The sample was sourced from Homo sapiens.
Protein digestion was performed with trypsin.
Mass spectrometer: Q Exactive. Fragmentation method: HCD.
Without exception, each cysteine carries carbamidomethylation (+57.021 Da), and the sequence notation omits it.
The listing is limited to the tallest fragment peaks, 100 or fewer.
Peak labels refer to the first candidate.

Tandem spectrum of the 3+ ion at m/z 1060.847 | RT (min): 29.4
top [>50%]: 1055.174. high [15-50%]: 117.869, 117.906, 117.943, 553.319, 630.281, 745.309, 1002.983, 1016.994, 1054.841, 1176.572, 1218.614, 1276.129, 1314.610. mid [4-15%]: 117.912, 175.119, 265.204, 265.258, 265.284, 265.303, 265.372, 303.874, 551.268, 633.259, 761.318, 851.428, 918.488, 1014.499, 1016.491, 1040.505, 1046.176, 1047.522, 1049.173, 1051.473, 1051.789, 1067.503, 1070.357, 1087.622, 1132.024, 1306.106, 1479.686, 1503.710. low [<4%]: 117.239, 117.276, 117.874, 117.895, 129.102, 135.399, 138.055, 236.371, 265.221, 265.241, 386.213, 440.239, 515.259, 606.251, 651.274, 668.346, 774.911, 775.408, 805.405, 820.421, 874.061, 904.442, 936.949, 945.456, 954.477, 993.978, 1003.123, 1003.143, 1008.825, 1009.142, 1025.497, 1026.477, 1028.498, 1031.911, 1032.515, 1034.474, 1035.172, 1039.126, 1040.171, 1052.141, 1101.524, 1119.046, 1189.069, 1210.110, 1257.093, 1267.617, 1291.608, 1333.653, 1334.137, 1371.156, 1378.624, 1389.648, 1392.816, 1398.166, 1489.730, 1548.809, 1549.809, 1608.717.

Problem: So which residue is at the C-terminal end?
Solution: Arginine, symbol R.

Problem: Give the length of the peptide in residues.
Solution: 27 residues long.

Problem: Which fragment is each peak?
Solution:
  175.12 y1+
  386.21 b4+
  440.24 y3+
  515.26 b5+
  551.27 b10++
  553.32 y4+
  630.28 b6+
  668.35 y5+
  745.31 b7+
  805.41 y6+
  851.43 b15++
  918.49 y7+
  936.95 b17-NH3++
  993.98 b18-H2O++
  1002.98 b18++
  1040.51 y17++
  1047.52 y8+
  1054.84 prec-H2O+++
  1055.17 prec-NH3+++
  1067.50 b19++
  1101.52 b10+
  1132.02 b20++
  1176.57 y9+
  1210.11 y20-NH3++
  1218.61 y20++
  1257.09 b22++
  1267.62 y21-NH3++
  1276.13 y21++
  1291.61 y10+
  1306.11 b23-NH3++
  1314.61 b23++
  1333.65 y22++
  1371.16 b24++
  1378.62 y11+
  1389.65 y23-NH3++
  1398.17 y23++
  1479.69 y12+
  1503.71 b26++
  1608.72 y13+

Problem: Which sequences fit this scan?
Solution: SAAREDDSIRPFKVETSDEEIHDLHQR, 0.99